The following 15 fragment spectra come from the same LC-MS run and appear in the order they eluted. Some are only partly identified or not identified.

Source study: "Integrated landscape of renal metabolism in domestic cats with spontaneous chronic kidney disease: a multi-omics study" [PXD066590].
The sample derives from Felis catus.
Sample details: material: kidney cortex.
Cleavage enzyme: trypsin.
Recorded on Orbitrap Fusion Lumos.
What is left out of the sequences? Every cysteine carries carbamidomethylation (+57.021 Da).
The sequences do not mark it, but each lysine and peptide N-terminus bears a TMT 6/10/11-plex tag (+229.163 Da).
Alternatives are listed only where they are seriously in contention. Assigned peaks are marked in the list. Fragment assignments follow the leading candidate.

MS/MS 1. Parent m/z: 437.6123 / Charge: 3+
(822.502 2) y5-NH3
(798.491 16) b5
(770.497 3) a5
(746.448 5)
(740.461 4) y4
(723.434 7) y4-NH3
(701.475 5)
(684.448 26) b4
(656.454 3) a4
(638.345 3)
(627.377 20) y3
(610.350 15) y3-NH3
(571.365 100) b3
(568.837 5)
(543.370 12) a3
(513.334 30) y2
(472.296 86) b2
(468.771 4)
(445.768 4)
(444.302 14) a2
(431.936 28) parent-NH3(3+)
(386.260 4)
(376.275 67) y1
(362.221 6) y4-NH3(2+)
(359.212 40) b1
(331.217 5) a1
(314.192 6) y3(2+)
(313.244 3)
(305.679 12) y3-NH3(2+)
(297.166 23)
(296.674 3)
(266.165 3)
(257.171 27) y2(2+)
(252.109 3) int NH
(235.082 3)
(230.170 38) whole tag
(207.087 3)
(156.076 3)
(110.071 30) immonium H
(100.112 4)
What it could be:
* EIVINHK | near certain
Mods: only the fixed ones
Calculated mass: 1309.8124 Da
Backbone bonds with an ion: 6 of 6
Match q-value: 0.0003

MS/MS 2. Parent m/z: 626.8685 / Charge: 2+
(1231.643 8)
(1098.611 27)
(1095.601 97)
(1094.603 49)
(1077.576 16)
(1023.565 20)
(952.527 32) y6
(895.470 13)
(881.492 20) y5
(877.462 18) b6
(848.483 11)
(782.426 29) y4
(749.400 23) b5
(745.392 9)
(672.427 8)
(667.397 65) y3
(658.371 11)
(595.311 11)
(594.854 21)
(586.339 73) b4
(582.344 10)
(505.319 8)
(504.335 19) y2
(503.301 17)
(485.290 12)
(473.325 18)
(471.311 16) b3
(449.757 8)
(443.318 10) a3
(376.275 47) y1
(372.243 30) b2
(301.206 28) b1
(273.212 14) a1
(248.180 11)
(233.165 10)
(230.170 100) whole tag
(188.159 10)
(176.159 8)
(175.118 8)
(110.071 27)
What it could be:
* AAVDYQK | near certain
Mods: only the fixed ones
Calculated mass: 1251.7229 Da
Backbone bonds with an ion: 6 of 6
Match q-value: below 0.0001

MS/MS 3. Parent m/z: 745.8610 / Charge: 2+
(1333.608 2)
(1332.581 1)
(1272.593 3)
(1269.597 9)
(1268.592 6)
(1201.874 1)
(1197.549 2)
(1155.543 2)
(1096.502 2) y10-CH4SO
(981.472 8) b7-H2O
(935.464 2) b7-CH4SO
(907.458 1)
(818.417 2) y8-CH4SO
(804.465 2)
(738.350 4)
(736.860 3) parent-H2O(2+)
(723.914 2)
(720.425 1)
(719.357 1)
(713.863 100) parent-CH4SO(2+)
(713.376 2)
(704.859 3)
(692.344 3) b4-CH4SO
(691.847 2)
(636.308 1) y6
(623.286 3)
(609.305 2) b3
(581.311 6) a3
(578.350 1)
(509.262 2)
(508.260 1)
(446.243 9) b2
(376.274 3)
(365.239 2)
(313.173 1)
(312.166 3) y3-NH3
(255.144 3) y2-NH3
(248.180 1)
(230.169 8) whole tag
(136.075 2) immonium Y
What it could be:
* TDYM(+15.99)VGSYGPR | very likely
Mods: oxidation on M4
Calculated mass: 1489.7074 Da
Backbone bonds with an ion: 3 of 10
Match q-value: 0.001

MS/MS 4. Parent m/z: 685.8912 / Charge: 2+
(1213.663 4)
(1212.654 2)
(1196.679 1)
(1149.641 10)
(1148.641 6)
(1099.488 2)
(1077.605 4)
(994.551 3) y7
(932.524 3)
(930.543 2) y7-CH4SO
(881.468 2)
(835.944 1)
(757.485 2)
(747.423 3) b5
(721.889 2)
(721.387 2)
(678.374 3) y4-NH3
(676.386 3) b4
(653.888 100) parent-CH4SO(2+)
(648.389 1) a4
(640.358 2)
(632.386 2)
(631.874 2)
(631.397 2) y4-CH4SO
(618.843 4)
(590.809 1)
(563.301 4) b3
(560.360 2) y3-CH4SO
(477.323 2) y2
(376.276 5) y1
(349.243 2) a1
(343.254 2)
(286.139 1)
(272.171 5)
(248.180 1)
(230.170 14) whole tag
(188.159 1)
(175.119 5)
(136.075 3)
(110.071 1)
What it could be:
* FGELAM(+15.99)TK | very likely
Mods: oxidation on M6
Calculated mass: 1369.7681 Da
Backbone bonds with an ion: 6 of 7
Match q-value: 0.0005

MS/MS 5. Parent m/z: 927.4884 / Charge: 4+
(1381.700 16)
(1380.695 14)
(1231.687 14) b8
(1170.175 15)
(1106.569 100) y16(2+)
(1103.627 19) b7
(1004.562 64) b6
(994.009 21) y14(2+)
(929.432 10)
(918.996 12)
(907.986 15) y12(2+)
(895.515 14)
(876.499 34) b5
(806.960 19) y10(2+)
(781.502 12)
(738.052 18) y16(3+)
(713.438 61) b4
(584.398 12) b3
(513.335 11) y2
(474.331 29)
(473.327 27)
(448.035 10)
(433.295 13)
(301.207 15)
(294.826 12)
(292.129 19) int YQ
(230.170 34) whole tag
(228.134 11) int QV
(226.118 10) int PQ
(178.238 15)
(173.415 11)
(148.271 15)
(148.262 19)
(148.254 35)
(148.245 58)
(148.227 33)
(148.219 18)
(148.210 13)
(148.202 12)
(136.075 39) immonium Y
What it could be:
* ILQEYQVQYTPQGDSDNGKENQTVHK | very likely
Mods: only the fixed ones
Calculated mass: 3705.9207 Da
Backbone bonds with an ion: 11 of 25
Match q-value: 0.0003

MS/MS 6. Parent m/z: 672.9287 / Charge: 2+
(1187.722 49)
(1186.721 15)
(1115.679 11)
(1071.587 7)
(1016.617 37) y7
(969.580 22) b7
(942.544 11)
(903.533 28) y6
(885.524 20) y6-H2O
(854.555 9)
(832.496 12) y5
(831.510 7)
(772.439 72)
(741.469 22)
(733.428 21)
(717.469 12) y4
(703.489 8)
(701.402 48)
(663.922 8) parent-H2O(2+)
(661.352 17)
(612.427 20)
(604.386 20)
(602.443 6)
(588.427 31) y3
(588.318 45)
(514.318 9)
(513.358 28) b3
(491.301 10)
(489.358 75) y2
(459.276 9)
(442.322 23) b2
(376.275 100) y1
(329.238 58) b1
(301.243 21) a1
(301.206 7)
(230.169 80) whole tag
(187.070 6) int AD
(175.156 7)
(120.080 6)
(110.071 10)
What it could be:
* VLADEVLK | toss-up
* VALDEVLK | long shot
Two adjacent residues could be the other way round.

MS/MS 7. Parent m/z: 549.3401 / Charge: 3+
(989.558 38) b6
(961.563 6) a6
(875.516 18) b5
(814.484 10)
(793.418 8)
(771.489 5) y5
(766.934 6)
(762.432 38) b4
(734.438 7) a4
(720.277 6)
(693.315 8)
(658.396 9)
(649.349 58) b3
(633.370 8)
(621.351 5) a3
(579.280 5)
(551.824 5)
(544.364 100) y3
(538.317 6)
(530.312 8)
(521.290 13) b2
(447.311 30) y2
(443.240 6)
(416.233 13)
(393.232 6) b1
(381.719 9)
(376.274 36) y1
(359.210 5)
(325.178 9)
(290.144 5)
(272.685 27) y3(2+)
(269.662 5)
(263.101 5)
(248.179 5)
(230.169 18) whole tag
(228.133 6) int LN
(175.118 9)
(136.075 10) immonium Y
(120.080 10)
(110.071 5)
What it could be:
* YQQILNIPAK | near certain
Mods: only the fixed ones
Calculated mass: 1644.9969 Da
Backbone bonds with an ion: 9 of 9
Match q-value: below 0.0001

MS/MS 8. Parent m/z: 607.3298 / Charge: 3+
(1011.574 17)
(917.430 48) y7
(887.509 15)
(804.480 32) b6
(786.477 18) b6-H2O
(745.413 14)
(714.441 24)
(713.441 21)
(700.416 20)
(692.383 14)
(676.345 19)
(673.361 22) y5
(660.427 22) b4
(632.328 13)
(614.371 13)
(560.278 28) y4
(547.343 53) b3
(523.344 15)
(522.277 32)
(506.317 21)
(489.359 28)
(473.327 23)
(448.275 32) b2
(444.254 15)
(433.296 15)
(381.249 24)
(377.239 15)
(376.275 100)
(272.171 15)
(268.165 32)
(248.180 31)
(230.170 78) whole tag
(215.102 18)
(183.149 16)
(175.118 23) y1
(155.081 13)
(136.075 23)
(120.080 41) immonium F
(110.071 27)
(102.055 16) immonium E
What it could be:
* AFVLSGVDELEQQR | near certain
Mods: only the fixed ones
Calculated mass: 1818.9679 Da
Backbone bonds with an ion: 8 of 13
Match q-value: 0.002

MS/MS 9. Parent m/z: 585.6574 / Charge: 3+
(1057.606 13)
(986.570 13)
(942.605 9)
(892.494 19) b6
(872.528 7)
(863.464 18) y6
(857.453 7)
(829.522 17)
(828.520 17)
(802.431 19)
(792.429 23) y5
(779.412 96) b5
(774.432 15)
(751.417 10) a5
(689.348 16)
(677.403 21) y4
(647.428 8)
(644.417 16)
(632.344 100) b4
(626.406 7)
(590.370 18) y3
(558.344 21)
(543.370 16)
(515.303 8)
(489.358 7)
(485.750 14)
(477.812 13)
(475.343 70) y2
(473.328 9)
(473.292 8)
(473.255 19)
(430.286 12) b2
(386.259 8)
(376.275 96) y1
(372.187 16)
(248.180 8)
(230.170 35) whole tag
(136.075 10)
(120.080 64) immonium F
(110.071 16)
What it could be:
* SLSDFLADSDVK | near certain
Mods: only the fixed ones
Calculated mass: 1753.9504 Da
Backbone bonds with an ion: 9 of 11
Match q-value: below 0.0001

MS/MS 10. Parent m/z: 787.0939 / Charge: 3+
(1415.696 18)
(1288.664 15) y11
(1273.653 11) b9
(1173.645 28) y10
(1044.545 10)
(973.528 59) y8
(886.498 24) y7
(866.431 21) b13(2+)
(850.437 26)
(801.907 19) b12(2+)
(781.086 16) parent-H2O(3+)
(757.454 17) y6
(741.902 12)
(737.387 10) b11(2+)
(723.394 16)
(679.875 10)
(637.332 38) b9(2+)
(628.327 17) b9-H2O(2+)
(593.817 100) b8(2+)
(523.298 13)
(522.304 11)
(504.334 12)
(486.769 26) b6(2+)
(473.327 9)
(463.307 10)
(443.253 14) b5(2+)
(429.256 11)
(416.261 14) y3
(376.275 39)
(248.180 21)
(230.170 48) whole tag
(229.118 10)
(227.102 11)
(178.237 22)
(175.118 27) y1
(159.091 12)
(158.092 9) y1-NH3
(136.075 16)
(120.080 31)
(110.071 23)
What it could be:
* RQLEESVDSLSEELVQLR | near certain
Mods: only the fixed ones
Calculated mass: 2358.2594 Da
Backbone bonds with an ion: 11 of 17
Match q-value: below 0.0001

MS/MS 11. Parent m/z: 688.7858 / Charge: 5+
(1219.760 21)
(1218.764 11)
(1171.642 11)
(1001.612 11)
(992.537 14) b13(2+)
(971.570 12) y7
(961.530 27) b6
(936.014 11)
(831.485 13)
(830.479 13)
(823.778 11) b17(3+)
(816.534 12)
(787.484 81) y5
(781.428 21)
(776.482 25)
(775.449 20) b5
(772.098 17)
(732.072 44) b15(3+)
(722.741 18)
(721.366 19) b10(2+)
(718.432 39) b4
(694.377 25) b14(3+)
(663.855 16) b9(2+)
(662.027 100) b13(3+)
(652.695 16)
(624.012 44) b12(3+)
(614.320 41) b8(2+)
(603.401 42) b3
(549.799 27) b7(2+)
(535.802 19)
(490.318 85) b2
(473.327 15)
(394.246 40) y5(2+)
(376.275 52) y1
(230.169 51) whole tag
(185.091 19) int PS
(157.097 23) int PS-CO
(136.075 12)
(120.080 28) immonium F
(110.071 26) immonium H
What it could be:
* FIIDGWHEVDAKNPLFQPSPSLNK | near certain
Mods: only the fixed ones
Calculated mass: 3438.8908 Da
Backbone bonds with an ion: 16 of 23
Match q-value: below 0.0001

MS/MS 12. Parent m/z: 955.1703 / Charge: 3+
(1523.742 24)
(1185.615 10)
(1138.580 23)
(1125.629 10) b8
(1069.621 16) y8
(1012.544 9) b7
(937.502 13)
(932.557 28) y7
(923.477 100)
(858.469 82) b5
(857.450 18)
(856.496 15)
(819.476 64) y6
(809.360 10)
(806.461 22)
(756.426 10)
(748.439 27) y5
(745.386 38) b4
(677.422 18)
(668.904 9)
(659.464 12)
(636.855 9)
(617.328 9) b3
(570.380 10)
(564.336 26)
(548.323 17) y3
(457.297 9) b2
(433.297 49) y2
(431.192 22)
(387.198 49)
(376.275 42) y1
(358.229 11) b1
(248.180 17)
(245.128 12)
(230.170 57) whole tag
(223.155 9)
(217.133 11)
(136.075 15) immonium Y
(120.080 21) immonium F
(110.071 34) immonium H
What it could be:
* QVCQLPGLFCYAQHIASIDGK | near certain
Mods: only the fixed ones
Calculated mass: 2862.4926 Da
Backbone bonds with an ion: 14 of 20
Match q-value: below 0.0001

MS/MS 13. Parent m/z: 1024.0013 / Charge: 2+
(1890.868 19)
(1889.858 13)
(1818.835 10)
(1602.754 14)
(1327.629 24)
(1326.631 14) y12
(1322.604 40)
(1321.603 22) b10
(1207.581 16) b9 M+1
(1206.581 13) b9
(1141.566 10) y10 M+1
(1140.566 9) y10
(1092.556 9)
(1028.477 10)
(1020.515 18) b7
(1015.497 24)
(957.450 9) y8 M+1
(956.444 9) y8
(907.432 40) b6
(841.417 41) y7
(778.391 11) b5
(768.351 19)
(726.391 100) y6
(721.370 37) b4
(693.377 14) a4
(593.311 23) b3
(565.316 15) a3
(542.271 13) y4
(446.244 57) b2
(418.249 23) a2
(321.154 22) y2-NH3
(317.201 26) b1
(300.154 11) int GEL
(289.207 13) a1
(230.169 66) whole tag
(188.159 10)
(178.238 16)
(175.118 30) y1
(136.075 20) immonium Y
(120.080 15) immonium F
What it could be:
* SEFQGELADDLAGFYR | near certain
Mods: only the fixed ones
Calculated mass: 2045.9897 Da
Backbone bonds with an ion: 12 of 15
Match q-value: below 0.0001

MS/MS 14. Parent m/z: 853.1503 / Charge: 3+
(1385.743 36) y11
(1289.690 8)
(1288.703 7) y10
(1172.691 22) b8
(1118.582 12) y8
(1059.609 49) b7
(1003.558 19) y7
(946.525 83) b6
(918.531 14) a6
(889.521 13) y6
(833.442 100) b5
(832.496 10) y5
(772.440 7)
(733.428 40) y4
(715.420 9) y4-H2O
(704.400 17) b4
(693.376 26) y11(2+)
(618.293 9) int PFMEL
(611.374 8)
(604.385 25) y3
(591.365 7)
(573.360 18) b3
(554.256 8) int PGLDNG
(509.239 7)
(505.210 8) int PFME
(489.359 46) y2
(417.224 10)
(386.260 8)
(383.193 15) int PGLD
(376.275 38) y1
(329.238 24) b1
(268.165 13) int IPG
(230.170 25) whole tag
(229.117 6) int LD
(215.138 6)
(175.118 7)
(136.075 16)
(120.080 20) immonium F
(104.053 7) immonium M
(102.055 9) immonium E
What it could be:
* VPFMELIIPGLDNGVEDLK | near certain
Mods: only the fixed ones
Calculated mass: 2556.4279 Da
Backbone bonds with an ion: 16 of 18
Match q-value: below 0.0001

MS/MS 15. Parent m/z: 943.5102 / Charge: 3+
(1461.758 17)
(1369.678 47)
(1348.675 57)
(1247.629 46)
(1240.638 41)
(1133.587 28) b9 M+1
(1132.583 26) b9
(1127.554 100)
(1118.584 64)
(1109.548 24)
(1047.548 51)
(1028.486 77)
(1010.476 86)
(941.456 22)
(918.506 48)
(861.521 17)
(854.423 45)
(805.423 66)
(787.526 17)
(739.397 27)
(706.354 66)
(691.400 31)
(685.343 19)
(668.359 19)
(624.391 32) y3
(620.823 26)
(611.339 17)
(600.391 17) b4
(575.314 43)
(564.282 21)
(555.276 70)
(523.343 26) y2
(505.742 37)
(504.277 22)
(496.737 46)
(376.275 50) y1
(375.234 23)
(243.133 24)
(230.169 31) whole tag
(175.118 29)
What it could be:
* GSLLGCSIDITSVLDMEAITFK | toss-up
Probable co-eluting peptide: FFSGADSSVLELTEAELVMAETVR [z=3] - y1 175.118, y3 375.234, y4 504.277, y5 575.314, b3 611.339, b4 668.359, y6 706.354, b5 739.397, y7 805.423, b6 854.423, y8 918.506, b7 941.456, b8 1028.486, y9 1047.548, y10 1118.584, b9 1127.554, b10 1240.638, y11 1247.629, y12 1348.675, b11 1369.678, y13 1461.758